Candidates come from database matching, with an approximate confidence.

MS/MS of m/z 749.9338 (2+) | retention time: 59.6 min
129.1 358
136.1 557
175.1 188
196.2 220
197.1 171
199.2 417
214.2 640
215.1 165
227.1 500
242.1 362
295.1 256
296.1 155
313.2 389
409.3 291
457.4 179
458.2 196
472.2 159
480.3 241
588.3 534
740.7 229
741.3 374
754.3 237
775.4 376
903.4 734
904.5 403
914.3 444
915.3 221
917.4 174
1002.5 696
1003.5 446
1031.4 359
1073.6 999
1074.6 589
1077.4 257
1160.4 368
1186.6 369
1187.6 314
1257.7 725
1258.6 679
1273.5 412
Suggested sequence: QIALAVQSTELAVR (firm, 99%)
Chemical formula: C65H115N19O21
Matched intensity: 60%
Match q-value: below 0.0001
Precursor neutral mass: 1497.853 Da
Matched peaks: 175.1 y1, 458.2 y4, 775.4 y7, 903.4 y8, 1002.5 y9, 1073.6 y10, 1186.6 y11, 1257.7 y12, 242.1 b2, 313.2 b3, 295.1 b3-H2O, 409.3 b4-NH3, 480.3 b5-NH3, 214.2 a2, 741.3 precursor-H2O 2+, 904.5 y8 13C, 1003.5 y9 13C, 1074.6 y10 13C, 1187.6 y11 13C, 1258.6 y12 13C

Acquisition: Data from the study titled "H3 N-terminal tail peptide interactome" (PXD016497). The sample originates from Xenopus laevis. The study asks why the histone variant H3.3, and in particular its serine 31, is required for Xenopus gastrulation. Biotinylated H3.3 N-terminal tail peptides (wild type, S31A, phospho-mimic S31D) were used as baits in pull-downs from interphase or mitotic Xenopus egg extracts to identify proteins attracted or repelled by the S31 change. Recorded for this sample: material: egg extract; extract: biotinylated H3.3 N-terminal tail peptide pull-down, streptavidin beads. Proteolytic enzyme: trypsin. Setup: Orbitrap Fusion, HCD. Fragment tolerance: 0.5 m/z.